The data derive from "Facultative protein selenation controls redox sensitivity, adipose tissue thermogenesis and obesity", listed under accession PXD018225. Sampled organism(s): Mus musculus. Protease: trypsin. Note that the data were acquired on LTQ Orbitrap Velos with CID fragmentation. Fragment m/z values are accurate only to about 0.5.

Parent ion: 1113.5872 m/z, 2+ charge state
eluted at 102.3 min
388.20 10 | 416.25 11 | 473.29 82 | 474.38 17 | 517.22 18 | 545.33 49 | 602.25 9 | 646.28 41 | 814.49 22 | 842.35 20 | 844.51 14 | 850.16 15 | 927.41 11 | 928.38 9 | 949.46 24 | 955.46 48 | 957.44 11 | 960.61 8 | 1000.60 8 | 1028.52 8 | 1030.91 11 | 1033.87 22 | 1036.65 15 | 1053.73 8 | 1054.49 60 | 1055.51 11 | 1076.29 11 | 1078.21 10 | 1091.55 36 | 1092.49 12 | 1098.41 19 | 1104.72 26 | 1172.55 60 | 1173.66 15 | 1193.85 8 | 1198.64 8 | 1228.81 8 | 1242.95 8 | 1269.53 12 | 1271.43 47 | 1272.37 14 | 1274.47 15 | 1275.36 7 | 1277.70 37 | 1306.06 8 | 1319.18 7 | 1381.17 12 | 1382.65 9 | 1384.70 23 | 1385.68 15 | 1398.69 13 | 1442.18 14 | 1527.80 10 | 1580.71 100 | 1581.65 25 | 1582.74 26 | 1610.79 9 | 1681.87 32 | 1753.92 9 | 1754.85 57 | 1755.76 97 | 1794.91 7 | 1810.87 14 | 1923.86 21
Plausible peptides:
  (tmt)-GEETPVIVGSALC(nem)ALEQR (very strong, 99%)
Mods: a TMT 6/10/11-plex tag on the N-terminus and N-ethylmaleimide on C13
Formula: C93[13C]4H161N24[15N]O32S
Share of listed intensity explained: 57%
Cleavages seen: 12 of 17
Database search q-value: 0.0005
Protein's organism: Mus musculus
Observed mass: 2225.160 Da
Order not fixed by the main ion series: G1-E2, P5-V6, G9-S10, A14-L15, Q17-R18
Identified fragments:
388.20  a2
416.25  b2
517.22  a3
545.33  y4 or b3
646.28  b4
814.49  a6
842.35  b6
844.51  y6
927.41  a7
955.46  b7
957.44  y7
1028.52  y8
1036.65  b8-H2O
1054.49  b8
1055.51  b8 M+1
1098.41  y9-NH3
1104.72  p-H2O²⁺
1172.55  y10
1173.66  y10 M+1
1198.64  b10
1269.53  b11
1271.43  y11
1272.37  y11 M+1
1382.65  b12
1384.70  y12
1385.68  y12 M+1
1580.71  y14
1581.65  y14 M+1
1610.79  b13
1681.87  y15
1794.91  b15
1810.87  y16
1923.86  b16